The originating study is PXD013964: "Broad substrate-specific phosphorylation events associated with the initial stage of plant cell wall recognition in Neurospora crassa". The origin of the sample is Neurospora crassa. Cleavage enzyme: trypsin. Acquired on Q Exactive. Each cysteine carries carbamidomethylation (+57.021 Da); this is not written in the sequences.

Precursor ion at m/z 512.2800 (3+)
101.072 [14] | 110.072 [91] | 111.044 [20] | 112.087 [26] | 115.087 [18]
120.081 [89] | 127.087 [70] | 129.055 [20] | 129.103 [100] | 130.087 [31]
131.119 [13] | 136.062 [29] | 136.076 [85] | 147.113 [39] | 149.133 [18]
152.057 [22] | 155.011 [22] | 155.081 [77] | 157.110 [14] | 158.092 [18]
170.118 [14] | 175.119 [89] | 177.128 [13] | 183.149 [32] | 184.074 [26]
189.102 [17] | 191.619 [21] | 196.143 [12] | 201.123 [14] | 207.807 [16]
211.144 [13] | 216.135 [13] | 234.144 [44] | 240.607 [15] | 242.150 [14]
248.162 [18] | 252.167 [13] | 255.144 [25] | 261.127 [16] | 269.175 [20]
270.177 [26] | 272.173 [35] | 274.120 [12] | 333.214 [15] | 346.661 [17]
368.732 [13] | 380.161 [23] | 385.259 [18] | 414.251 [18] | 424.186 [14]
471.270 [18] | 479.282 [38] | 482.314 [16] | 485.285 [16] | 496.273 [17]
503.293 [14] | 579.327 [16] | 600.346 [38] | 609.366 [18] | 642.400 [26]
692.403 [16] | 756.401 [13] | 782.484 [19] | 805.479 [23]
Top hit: RRS(+79.97)ILQTPGVATR, probability 90%
Formula: C61H112N23O21P
Calculated monoisotopic mass: 1533.8141 Da
Error: +2.7 ppm
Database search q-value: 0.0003
From protein: Proteophosphoglycan ppg4 (NCU02172, Q7SEP5)
Location: 273-285
Fragment assignments:
101.072 [14] "Q immonium" | 110.072 [91] "unknown" | 111.044 [20] "unknown" | 112.087 [26] "R-NH3 immonium" | 115.087 [18] "unknown"
120.081 [89] "unknown" | 127.087 [70] "unknown" | 129.055 [20] "unknown" | 129.103 [100] "unknown" | 130.087 [31] "unknown"
131.119 [13] "unknown" | 136.062 [29] "unknown" | 136.076 [85] "unknown" | 147.113 [39] "unknown" | 149.133 [18] "unknown"
152.057 [22] "unknown" | 155.011 [22] "unknown" | 155.081 [77] "unknown" | 157.110 [14] "b2^2" | 158.092 [18] "y1-NH3"
170.118 [14] "unknown" | 175.119 [89] "y1" | 177.128 [13] "unknown" | 183.149 [32] "unknown" | 184.074 [26] "unknown"
189.102 [17] "unknown" | 191.619 [21] "b3-H3PO4^2" | 196.143 [12] "unknown" | 201.123 [14] "unknown" | 207.807 [16] "unknown"
211.144 [13] "unknown" | 216.135 [13] "unknown" | 234.144 [44] "unknown" | 240.607 [15] "b3^2" | 242.150 [14] "unknown"
248.162 [18] "b4-H3PO4^2" | 252.167 [13] "unknown" | 255.144 [25] "unknown" | 261.127 [16] "unknown" | 269.175 [20] "unknown"
270.177 [26] "unknown" | 272.173 [35] "unknown" | 274.120 [12] "unknown" | 333.214 [15] "unknown" | 346.661 [17] "unknown"
368.732 [13] "b6-H3PO4^2" | 380.161 [23] "unknown" | 385.259 [18] "unknown" | 414.251 [18] "unknown" | 424.186 [14] "unknown"
471.270 [18] "unknown" | 479.282 [38] "unknown" | 482.314 [16] "unknown" | 485.285 [16] "y5-H2O" | 496.273 [17] "unknown"
503.293 [14] "y5" | 579.327 [16] "unknown" | 600.346 [38] "y6" | 609.366 [18] "unknown" | 642.400 [26] "unknown"
692.403 [16] "unknown" | 756.401 [13] "unknown" | 782.484 [19] "unknown" | 805.479 [23] "unknown"